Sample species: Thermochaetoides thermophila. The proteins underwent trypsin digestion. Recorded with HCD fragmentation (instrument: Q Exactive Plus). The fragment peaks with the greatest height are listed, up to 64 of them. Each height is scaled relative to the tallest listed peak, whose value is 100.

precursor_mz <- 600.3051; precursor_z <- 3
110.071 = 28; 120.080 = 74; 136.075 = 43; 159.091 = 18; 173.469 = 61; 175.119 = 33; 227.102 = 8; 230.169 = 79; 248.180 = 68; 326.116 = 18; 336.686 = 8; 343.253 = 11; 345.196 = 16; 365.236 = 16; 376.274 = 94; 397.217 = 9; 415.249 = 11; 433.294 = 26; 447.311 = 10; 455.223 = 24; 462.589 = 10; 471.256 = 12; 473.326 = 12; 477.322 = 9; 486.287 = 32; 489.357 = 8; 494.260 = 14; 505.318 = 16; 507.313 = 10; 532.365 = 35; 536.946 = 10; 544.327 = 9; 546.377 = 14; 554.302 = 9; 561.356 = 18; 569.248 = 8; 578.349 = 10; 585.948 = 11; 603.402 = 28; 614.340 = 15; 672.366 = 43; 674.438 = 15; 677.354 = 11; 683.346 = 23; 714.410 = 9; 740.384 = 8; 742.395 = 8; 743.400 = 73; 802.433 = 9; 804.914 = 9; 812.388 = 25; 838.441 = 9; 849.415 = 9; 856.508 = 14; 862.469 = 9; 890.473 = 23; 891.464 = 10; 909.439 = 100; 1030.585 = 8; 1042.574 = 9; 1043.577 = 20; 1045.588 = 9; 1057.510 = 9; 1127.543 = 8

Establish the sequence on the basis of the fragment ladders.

The 3+ precursor at m/z 600.3051 corresponds to a neutral mass of 1797.893 Da.

y series (read from the C-terminus; start 19.018, water plus a proton):
y1 175.119: +156.101 = R
y? 554.302: +379.183 = a stretch that the mass alone does not identify
y? 683.346: +129.044 = E
y? 812.388: +129.042 = E
y? 909.439: +97.051 = P
y? 1127.543: +218.104 = possibly A + F (order not shown)
Step from the last y ion to MH+: 671.36 = a stretch that the mass alone does not identify

The b ladder begins at 1.007 (a proton) and is read from the N-terminus:
b2 415.249: +414.242 = possibly A + N, or G + Q, after taking off the terminal +229.16 (order not shown)
b3 486.287: +71.038 = A
b4 672.366: +186.079 = W
b5 743.400: +71.034 = A
b6 890.473: +147.073 = F

Putting the steps together: [414.242 Da]AWAFPEE[379.183 Da]R. This is not a full sequence.

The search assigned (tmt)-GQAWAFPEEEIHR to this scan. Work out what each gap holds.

414.242 Da is (tmt)-GQ, whose residues add up to 414.243.
379.183 Da is EIH, whose residues add up to 379.186.
Total: 1797.900 Da calculated, 1797.893 Da from the precursor.

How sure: confident
Ion assignments:
| m/z | ion |
|---|---|
| 175.119 | y1 |
| 554.302 | y4 |
| 683.346 | y5 |
| 812.388 | y6 |
| 909.439 | y7 |
| 455.223 | y7²⁺ |
| 1127.543 | y9 |
| 415.249 | b2 |
| 486.287 | b3 |
| 672.366 | b4 |
| 743.400 | b5 |
| 890.473 | b6 |
| 862.469 | a6 |
| 110.071 | imm. H |
| 120.080 | imm. F |
| 159.091 | imm. W |
| 230.169 | whole tag |